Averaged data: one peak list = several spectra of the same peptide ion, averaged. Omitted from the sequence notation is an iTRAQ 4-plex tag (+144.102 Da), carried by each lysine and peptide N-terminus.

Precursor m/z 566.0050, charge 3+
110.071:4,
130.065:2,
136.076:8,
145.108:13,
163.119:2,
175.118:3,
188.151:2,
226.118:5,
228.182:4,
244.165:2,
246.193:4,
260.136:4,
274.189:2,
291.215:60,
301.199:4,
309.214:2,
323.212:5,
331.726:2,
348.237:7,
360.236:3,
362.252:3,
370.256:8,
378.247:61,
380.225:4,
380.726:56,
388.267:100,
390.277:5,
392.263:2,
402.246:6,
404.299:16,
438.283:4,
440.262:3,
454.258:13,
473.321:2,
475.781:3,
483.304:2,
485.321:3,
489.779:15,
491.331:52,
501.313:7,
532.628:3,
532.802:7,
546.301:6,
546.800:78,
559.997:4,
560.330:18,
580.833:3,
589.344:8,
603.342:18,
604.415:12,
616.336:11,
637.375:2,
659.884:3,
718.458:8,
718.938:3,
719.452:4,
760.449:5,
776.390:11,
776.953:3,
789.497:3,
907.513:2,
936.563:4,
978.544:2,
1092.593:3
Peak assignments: 291.22 y1 +K; 378.25 y2 +S; 491.33 y3 +I; 604.42 y4 +I; 718.46 y5 +N; 789.50 y6 +A; 936.56 y7 +F; 718.94 y10^2 +IKD; 260.14 b1 +D; 323.21 b3^2 +IK; 760.45 b4 +D; 380.73 b4^2; 907.51 b5 +F; 454.26 b5^2; 978.54 b6 +A; 489.78 b6^2; 1092.59 b7 +N; 546.80 b7^2; 603.34 b8^2 +I; 659.88 b9^2 +I; 274.19 y1-17; 360.24 y2-18; 473.32 y3-18; 560.00 precursor-18^3; 560.33 precursor-17^3; 501.31 int(IKD); 145.11 intact tag; 719.45 y5+i
Possible sequences: {"DIKDFANIISK": "firm"}
Mods: only the fixed ones | Theoretical neutral mass: 1694.9932 Da | Share of listed intensity explained: 63% | Order not shown by the fragments: I2-K3

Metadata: Sample from Plasmodium falciparum. Fragmentation by HCD.